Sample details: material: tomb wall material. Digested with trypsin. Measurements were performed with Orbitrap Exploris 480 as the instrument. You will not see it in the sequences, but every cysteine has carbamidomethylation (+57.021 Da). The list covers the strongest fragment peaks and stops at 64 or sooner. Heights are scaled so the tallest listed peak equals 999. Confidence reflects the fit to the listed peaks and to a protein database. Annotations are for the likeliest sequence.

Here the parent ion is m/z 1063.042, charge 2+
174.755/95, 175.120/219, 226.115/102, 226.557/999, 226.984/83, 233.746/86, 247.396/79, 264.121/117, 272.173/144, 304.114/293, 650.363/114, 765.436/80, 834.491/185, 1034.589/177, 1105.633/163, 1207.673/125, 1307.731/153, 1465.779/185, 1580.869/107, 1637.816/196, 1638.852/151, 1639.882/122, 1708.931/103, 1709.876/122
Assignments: 175.120 y(1)+ +R, 650.363 y(5)+, 834.491 y(7)+ +LA, 1034.589 y(9)+ +TV, 1105.633 y(10)+ +A, 1307.731 y(12)+ +TT, 1465.779 y(14)+ +GT, 304.114 b(3)+ +TSD
Candidate sequences:
* TSDIAGDGTTTATVLAQAIYR (confidence 0.90)
Modifications: none; Share of listed intensity explained: 35%; Precursor neutral mass: 2124.069 Da; Stretches of unproven order: T1-D3, I4-D7, G8-T9, T13-V14, L15-A16, Q17-Y20